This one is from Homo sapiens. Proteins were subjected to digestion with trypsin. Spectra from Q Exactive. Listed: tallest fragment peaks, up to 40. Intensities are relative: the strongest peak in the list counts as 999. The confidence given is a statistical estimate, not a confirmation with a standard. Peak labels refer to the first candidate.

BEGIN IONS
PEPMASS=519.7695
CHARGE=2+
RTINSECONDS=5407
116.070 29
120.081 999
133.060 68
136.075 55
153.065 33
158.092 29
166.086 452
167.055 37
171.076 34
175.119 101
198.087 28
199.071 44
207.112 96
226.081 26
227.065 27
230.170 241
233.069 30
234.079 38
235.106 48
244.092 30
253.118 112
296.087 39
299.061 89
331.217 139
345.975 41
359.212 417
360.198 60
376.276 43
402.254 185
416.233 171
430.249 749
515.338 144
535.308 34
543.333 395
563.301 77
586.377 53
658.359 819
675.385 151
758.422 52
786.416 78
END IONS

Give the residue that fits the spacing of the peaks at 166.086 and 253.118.
The gap equals 87.032 and corresponds to serine (S), which has a residue mass of 87.032.

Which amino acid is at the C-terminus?
F (phenylalanine).

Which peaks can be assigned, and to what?
ion	m/z
Imm-F	120.081
y1	166.086
tag ion	230.170
y2-H2O	235.106
internal-DQ	244.092
y2	253.118
a1	331.217
b1	359.212
a2	402.254
b2	430.249
a3	515.338
b3	543.333
b4	658.359
a5	758.422
b5	786.416

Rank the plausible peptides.
(+229.16)-EALDQSF - 98%